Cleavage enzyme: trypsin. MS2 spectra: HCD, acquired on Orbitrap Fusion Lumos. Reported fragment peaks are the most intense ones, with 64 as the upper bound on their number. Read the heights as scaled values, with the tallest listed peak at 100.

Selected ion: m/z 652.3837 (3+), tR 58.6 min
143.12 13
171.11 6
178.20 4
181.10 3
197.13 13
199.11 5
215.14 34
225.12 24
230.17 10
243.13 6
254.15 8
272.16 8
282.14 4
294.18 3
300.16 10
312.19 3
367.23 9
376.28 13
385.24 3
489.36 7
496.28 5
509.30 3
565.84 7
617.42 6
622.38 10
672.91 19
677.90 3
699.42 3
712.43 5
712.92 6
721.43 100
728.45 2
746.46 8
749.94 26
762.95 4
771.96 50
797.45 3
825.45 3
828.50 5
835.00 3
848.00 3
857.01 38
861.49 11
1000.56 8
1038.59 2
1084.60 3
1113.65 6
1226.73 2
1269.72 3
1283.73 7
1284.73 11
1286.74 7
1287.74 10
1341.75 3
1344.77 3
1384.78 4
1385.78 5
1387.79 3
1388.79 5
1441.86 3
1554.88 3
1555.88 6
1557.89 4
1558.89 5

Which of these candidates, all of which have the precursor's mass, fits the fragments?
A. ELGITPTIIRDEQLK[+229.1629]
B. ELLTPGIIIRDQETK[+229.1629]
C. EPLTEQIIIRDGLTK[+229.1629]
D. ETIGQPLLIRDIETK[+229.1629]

Candidate A: ELGITPTIIRDEQLK[+229.1629]. Matched b and y ion counts: 16 for A, 5 for B, 1 for C and 1 for D.

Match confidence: 99%
Fragment assignments: 143.12 = internal LG-CO | 171.11 = internal LG | 181.10 = internal TP-H2O | 199.11 = internal TP | 215.14 = a2 | 225.12 = b2-H2O | 230.17 = intact tag | 243.13 = b2 | 272.16 = a3 | 282.14 = b3-H2O | 294.18 = internal ITP-H2O | 300.16 = b3 | 312.19 = internal ITP | 376.28 = y1 | 385.24 = internal LGIT | 489.36 = y2 | 496.28 = b5-H2O | 509.30 = y6++ | 565.84 = y7++ | 617.42 = y3 | 622.38 = y8++ | 672.91 = y9++ | 712.43 = y10-H2O++ | 712.92 = y10-NH3++ | 721.43 = y10++ | 728.45 = y4-H2O | 746.46 = y4 | 762.95 = y11-H2O++ | 771.96 = y11++ | 828.50 = y12++ | 848.00 = y13-H2O++ | 857.01 = y13++ | 861.49 = y5 | 1000.56 = y6-NH3 | 1113.65 = y7-NH3 | 1226.73 = y8-NH3 | 1441.86 = y10